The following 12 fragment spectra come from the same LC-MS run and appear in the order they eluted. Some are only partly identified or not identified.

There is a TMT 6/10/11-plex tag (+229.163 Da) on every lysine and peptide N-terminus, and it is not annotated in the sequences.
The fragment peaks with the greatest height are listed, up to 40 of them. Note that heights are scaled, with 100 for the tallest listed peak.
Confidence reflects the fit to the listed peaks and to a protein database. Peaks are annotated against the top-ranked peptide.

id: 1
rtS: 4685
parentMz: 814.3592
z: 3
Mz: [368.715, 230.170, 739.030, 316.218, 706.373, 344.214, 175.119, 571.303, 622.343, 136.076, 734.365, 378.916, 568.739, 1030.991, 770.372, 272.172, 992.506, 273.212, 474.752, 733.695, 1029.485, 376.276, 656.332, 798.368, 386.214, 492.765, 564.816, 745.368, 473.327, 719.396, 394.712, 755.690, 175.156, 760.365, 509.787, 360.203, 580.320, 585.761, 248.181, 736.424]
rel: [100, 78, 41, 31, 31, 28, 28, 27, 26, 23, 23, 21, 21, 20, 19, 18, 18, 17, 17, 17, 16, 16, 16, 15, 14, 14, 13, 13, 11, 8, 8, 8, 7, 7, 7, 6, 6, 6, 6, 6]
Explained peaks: 175.119 (y1 +R), 272.172 (y2 +P), 386.214 (y3 +N), 736.424 (y6 +PPR), 368.715 (y6++), 344.214 (b1 +N), 798.368 (b5), 622.343 (y5-NH3), 719.396 (y6-NH3), 360.203 (y6-NH3++), 656.332 (y12-H3PO4++), 571.303 (b4-CH4SO), 734.365 (b5-CH4SO), 316.218 (a1), 770.372 (a5), 136.076 (Imm-Y), 230.170 (intact tag)
Best match: NM(+15.99)GSYM(+15.99)SSSQGFS(+79.97)PPRNPR 75%; or NM(+15.99)GSYM(+15.99)SSS(+79.97)QGFSPPRNPR 5%; or NM(+15.99)GSYM(+15.99)SS(+79.97)SQGFSPPRNPR 5%
Positional isomers that this scan does not fully resolve.

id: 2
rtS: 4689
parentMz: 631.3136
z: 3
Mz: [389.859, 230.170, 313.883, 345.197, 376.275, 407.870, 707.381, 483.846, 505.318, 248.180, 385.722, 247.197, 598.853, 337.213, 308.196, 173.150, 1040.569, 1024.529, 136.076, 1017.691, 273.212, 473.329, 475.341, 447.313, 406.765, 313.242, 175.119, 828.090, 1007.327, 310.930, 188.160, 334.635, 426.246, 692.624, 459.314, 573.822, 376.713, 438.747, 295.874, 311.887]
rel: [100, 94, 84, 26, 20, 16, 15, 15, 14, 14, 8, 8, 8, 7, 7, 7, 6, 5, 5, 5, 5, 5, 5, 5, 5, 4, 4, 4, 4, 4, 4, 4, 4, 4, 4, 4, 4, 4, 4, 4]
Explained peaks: 376.275 (y1 +K), 505.318 (y2 +E), 707.381 (y4 +SD), 345.197 (b1 +D), 385.722 (b5-H3PO4++), 136.076 (Imm-Y), 230.170 (intact tag)
Best match: DIRSS(+79.97)PGYSDEK 75%; or DIRS(+79.97)SPGYSDEK 15%
Positional isomers that this scan does not fully resolve.

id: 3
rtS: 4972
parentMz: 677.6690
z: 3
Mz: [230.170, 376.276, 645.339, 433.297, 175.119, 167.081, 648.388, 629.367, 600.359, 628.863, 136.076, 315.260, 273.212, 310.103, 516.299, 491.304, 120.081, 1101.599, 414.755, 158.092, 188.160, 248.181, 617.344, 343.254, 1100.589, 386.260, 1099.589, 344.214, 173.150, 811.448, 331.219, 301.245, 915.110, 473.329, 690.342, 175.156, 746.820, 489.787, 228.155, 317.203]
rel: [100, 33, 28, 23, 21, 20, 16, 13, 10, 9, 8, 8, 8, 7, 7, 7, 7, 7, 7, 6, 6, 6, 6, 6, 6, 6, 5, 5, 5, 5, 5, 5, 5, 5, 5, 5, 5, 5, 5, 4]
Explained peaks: 376.276 (y1 +K), 433.297 (y2 +G), 648.388 (y4 +SQ), 811.448 (y5 +Y), 344.214 (b1 +N), 516.299 (b3 +AT), 645.339 (b4 +E), 617.344 (a4), 136.076 (Imm-Y), 230.170 (intact tag)
Best match: NATEVPS(+79.97)PDYSQGK 95%
Calculated mass: 2029.9763 Da | Residues whose order the peaks leave open: A2-T3, V5-D9, S11-Q12

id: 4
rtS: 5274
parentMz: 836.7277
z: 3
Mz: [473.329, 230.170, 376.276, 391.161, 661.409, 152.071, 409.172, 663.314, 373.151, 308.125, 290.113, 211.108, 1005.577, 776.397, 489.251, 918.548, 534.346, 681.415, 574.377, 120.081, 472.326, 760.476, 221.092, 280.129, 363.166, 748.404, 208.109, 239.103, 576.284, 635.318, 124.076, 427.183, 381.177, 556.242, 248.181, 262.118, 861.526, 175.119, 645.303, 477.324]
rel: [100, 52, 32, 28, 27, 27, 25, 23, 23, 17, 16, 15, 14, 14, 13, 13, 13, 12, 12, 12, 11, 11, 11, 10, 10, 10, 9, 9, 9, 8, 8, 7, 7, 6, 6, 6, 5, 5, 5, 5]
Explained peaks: 376.276 (y1 +K), 477.324 (y2 +T), 534.346 (y3 +G), 681.415 (y4 +F), 489.251 (b3 +GSD), 576.284 (b4 +S), 663.314 (b5 +S), 776.397 (b6 +L), 645.303 (b5-H2O), 635.318 (a5), 748.404 (a6), 120.081 (Imm-F), 230.170 (intact tag)
Best match: GSDSSLSS(+79.97)PGSQGNQEFGTK 65%; or GSDSSLS(+79.97)SPGSQGNQEFGTK 20%; or GSDSSLSSPGS(+79.97)QGNQEFGTK 5%
Positional isomers that this scan does not fully resolve.

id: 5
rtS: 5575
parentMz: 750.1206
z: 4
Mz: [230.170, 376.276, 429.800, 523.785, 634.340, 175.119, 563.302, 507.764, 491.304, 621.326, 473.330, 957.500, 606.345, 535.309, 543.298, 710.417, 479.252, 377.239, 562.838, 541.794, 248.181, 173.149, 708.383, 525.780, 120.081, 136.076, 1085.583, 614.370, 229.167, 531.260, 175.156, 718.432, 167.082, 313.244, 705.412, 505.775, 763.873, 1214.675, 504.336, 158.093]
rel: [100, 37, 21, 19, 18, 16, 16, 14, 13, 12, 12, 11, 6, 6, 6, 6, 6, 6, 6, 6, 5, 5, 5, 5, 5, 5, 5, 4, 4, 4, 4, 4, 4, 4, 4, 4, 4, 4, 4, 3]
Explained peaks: 376.276 (y1 +K), 491.304 (y2 +D), 718.432 (y4 +NL), 957.500 (b8), 479.252 (b8++), 507.764 (b9++ +G), 621.326 (b11++ +VQ), 710.417 (b5-H2O), 230.170 (intact tag)
Best match: RDVAGGGDGVQM(+15.99)ANPAGS(+79.97)TGGVNLDK 30%; or RDVAGGGDGVQM(+15.99)ANPAGST(+79.97)GGVNLDK 25%; or none of these 45%
Positional isomers that this scan does not fully resolve.

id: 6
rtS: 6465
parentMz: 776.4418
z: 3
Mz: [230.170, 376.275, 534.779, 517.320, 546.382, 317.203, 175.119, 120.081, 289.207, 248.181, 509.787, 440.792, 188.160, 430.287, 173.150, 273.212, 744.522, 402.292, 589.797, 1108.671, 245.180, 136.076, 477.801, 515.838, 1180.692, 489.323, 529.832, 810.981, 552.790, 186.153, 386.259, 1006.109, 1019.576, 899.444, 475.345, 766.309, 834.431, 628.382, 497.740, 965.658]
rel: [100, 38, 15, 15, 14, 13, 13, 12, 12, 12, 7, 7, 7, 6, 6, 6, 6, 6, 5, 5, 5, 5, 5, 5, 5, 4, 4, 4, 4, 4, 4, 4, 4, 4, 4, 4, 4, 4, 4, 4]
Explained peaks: 376.275 (y1 +K), 475.345 (y2 +V), 546.382 (y3 +A), 744.522 (y5 +VV), 317.203 (b1 +S), 430.287 (b2 +L), 517.320 (b3 +S), 529.832 (b6++ +PSK), 289.207 (a1), 402.292 (a2), 489.323 (a3), 230.170 (intact tag)
Best match: SLSPSKPGS(+79.97)GM(+15.99)VVAVK 90%; or SLSPS(+79.97)KPGSGM(+15.99)VVAVK 5%
Positional isomers that this scan does not fully resolve.
Calculated mass: 2326.2940 Da | Residues whose order the peaks leave open: P4-K6, P7-M11

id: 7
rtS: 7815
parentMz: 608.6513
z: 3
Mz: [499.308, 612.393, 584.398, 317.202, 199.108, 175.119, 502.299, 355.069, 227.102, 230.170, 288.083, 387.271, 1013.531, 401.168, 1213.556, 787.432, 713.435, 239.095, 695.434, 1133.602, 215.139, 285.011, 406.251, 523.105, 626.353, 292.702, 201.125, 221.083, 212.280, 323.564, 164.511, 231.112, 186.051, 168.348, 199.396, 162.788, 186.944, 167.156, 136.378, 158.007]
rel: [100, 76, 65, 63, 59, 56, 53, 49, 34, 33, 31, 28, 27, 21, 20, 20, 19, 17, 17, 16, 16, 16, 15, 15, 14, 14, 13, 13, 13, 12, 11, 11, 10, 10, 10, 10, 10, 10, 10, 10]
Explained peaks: 175.119 (y1 +R), 387.271 (y3 +IV), 502.299 (y4 +D), 787.432 (y7 +IGD), 1013.531 (y9 +PE), 317.202 (b1 +S), 499.308 (b3-H3PO4), 612.393 (b4-H3PO4), 713.435 (b5-H3PO4), 199.108 (internal TP), 215.139 (internal IT), 227.102 (internal PE), 288.083 (internal GDD), 401.168 (internal IGDD), 230.170 (intact tag)
Best match: SIS(+79.97)ITPEIGDDIVR 85%; or SISIT(+79.97)PEIGDDIVR 10%
Positional isomers that this scan does not fully resolve.
Calculated mass: 1822.9281 Da | Residues whose order the peaks leave open: I2-T5, P6-E7, I8-D10, I12-V13

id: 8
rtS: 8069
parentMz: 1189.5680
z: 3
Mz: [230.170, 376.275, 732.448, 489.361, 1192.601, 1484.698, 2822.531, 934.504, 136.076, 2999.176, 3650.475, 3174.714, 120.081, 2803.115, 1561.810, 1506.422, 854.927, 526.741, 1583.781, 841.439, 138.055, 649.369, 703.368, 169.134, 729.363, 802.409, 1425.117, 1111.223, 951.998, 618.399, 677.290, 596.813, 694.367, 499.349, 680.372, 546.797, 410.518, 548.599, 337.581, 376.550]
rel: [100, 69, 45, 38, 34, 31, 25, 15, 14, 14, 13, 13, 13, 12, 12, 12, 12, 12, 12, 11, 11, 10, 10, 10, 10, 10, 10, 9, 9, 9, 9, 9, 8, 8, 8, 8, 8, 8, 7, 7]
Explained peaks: 376.275 (y1 +K), 489.361 (y2 +L), 618.399 (y3 +E), 732.448 (y4 +N), 934.504 (y6 +SD), 1192.601 (y8 +EE), 1484.698 (y10 +YE), 1583.781 (y11 +V), 526.741 (b8++), 677.290 (b11++ +PM(+15.99)G), 120.081 (Imm-F), 136.076 (Imm-Y), 230.170 (intact tag)
Best match: NRS(+79.97)GEAAGPM(+15.99)GPVFSSLVYEEESDNELK 80%; or NRSGEAAGPM(+15.99)GPVFS(+79.97)SLVYEEESDNELK 5%; or none of these 15%
Positional isomers that this scan does not fully resolve.

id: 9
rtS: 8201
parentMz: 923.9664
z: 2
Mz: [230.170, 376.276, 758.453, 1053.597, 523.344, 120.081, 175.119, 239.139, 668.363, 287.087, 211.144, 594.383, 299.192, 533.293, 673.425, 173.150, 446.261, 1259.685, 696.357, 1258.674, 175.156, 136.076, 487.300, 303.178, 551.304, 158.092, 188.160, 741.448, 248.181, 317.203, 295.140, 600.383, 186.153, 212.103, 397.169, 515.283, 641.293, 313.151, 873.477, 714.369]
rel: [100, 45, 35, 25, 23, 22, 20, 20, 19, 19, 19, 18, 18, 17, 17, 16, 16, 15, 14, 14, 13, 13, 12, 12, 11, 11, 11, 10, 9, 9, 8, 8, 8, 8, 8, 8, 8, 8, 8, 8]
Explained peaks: 376.276 (y1 +K), 523.344 (y2 +F), 594.383 (y3 +A), 741.448 (y4 +F), 1053.597 (y7 +PNT), 397.169 (b1 +S(+79.97)), 446.261 (b2-H3PO4), 533.293 (b3-H3PO4), 696.357 (b4-H3PO4), 295.140 (internal PNT-H2O), 313.151 (internal PNT), 120.081 (Imm-F), 136.076 (Imm-Y), 230.170 (intact tag)
Best match: S(+79.97)FSYPNTFAFK 80%; or SFS(+79.97)YPNTFAFK 10%; or SFSYPNT(+79.97)FAFK 10%
Positional isomers that this scan does not fully resolve.

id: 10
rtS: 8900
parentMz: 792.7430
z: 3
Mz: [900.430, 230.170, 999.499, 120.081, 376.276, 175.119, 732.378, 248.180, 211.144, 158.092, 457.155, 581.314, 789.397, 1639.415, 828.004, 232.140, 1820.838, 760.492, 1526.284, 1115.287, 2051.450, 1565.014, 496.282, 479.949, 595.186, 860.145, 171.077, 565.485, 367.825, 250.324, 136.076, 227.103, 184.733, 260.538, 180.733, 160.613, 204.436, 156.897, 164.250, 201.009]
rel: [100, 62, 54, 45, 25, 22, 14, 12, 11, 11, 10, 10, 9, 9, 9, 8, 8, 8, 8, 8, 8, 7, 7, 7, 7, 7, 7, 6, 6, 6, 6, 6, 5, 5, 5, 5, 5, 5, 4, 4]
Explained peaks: 175.119 (y1 +R), 232.140 (y2 +G), 732.378 (y7), 789.397 (y8 +G), 581.314 (b3 +TSY), 900.430 (b6 +GFD), 999.499 (b7 +V), 158.092 (y1-NH3), 120.081 (Imm-F), 136.076 (Imm-Y), 230.170 (intact tag)
Best match: TSYGFDVLLSSTSGPAFNAGR 90%
Calculated mass: 2375.1960 Da | Residues whose order the peaks leave open: T1-Y3, G4-D6, L8-S13, P15-A19

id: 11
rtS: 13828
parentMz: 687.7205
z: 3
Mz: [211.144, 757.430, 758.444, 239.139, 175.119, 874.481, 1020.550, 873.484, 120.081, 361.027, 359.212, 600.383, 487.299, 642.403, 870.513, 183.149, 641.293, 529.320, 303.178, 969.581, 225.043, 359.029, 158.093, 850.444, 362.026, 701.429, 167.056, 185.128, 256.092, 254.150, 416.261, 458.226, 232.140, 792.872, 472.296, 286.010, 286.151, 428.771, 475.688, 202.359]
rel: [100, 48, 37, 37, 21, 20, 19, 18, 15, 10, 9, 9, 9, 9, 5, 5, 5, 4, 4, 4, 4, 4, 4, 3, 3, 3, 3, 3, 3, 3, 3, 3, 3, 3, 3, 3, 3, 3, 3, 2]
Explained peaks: 175.119 (y1 +R), 850.444 (y8), 359.212 (b1 +E), 472.296 (b2 +L), 529.320 (b3 +G), 642.403 (b4 +I), 757.430 (b5 +D), 870.513 (b6 +I), 969.581 (b7 +V), 158.093 (y1-NH3), 120.081 (Imm-F)
Best match: ELGIDIVIEGTGVFVDR 90%; or ELGIDLVIEGTGVFVDR 5%
Mass alone cannot separate the I and L versions.
Calculated mass: 2060.1357 Da | Residues whose order the peaks leave open: I8-E9, G10-D16

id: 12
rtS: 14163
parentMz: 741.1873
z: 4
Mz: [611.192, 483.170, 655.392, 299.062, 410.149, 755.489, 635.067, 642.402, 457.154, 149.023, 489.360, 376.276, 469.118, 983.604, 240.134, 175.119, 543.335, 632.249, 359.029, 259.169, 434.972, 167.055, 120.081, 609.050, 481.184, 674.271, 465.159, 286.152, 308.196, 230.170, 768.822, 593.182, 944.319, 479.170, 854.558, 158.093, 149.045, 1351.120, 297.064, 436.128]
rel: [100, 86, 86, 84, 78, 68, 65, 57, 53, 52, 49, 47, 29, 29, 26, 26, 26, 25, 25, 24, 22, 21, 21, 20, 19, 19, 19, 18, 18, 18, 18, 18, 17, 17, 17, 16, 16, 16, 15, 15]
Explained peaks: 376.276 (y1 +K), 489.360 (y2 +I), 543.335 (b3 +AIE), 642.402 (b4 +V), 755.489 (b5 +L), 854.558 (b6 +V), 983.604 (b7 +E), 120.081 (Imm-F), 230.170 (intact tag)
Best match: AIEVLVELASLQTSFLTLDEAIK 90%
Calculated mass: 2960.7091 Da | Protein match: V-type proton ATPase subunit D (VHA-D, Q9XGM1) | Residues whose order the peaks leave open: A1-E3, L8-A21

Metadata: Organism(s): Arabidopsis thaliana. The study asks how the thylakoid kinase STN7 affects leaf senescence in Arabidopsis. Thylakoid membrane proteomes and phosphoproteomes from wild type and stn7 mutant leaves across senescence were compared using 6-plex TMT labelling, with all conditions mixed in each run. Conditions of this sample: material: leaf thylakoid membrane; extract: phosphopeptides (Fe3+-NTA IMAC enrichment); fraction: 03. Digest: trypsin. The instrument in this experiment was Q Exactive.